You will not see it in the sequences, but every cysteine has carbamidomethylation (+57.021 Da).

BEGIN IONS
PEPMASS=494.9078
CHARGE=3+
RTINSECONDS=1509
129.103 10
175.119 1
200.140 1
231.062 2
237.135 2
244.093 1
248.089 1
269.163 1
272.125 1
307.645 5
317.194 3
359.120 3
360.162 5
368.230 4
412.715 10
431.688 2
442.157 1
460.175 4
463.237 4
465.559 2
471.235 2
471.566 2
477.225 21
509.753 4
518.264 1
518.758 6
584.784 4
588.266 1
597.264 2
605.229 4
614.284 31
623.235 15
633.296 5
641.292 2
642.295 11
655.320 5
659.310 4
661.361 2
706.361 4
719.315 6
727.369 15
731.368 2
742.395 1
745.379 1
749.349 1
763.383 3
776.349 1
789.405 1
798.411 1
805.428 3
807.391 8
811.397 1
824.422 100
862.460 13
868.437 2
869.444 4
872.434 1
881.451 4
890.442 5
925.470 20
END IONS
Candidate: AKDDQTPLHCAAR
How sure: almost certain
Mods: only the fixed ones
Theoretical neutral mass: 1481.7045 Da
Error: -2.0 ppm
Matched intensity: 69%
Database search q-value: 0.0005
Organism: Homo sapiens
Precursor neutral mass: 1481.702 Da
Residues whose order the peaks leave open: D4-Q5
Fragment assignments: y(1) 175.12 | y(3) 317.19 | y(4) 477.23 | y(5) 614.28 | y(5)++ 307.65 | y(6) 727.37 | y(7) 824.42 | y(7)++ 412.72 | y(8) 925.47 | y(8)++ 463.24 | y(10)++ 584.78 | y(11)++ 642.30 | y(12)+++ 471.24 | b(2) 200.14 | b(8) 869.44 | y(5)-NH3 597.26 | y(7)-NH3 807.39 | y(9)-H2O++ 518.26 | y(9)-NH3++ 518.76 | y(11)-H2O++ 633.30 | b(6)-H2O 641.29 | int DD 231.06 | int DQ 244.09 | int DDQ 359.12 | y(12)+++ isotope 471.57

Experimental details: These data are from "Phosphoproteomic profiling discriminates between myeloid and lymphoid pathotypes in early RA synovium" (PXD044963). Organism: Homo sapiens. Recorded for this sample: material: synovial tissue biopsy; clinical group: rheumatoid arthritis, myeloid pathotype; treatment: none (treatment-naive); extract: total proteome. The sample was digested using trypsin. The instrument was Q Exactive.